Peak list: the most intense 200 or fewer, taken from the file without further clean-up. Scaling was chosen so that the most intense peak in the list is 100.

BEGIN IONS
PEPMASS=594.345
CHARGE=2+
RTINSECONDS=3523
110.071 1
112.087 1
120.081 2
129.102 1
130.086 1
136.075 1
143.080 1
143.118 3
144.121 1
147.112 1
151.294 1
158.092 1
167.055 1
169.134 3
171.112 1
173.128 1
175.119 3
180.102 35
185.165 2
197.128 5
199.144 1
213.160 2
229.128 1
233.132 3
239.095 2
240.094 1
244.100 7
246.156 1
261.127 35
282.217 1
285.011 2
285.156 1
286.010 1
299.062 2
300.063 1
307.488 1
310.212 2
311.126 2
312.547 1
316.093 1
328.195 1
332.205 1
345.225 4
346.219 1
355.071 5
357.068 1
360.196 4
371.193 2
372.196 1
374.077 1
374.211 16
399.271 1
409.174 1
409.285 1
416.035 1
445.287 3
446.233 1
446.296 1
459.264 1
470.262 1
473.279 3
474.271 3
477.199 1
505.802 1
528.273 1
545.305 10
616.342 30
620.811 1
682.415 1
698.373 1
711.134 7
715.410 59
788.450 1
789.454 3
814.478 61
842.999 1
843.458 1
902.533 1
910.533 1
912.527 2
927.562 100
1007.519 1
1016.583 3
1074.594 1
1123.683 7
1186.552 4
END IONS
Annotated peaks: {"112.087": "R-NH3 immonium", "143.080": "int AA", "143.118": "int VA-CO", "144.121": "int VA-CO isotope", "158.092": "y1-NH3", "171.112": "int VA", "175.119": "y1", "185.165": "int IV-CO", "197.128": "b2-CH4SO", "199.144": "int VV", "213.160": "int IV", "229.128": "y2-NH3", "233.132": "a2", "246.156": "y2", "261.127": "b2", "310.212": "b3-CH4SO", "328.195": "y3-NH3", "345.225": "y3", "346.219": "a3", "360.196": "int M(ox)IV", "371.193": "int VAAE", "372.196": "int VAAE isotope", "374.211": "b3", "445.287": "a4", "459.264": "int M(ox)IVV", "473.279": "b4", "474.271": "y4", "528.273": "y5-NH3", "545.305": "y5", "616.342": "y6", "715.410": "y7", "814.478": "y8", "843.458": "b8", "910.533": "y9-NH3", "927.562": "y9", "1074.594": "y10"}
Leading candidate: LM(ox)IVVAAEVAR
Conf.: 0.99
Elemental formula: C52H94N14O15S | Theoretical neutral mass: 1186.6744 Da | Cleavages seen: 10 of 10 | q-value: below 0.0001 | From protein: Urease subunit gamma (ureA, P67718) | Position in protein: 11-21 | Protein's organism: Staphylococcus aureus | Measured neutral mass: 1186.675 Da | Stretches of unproven order: none

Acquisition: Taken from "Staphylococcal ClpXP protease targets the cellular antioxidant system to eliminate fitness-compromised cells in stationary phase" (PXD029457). The sample derives from Staphylococcus aureus. Digestion enzyme: trypsin. Mass spectrometer: Orbitrap Fusion Lumos.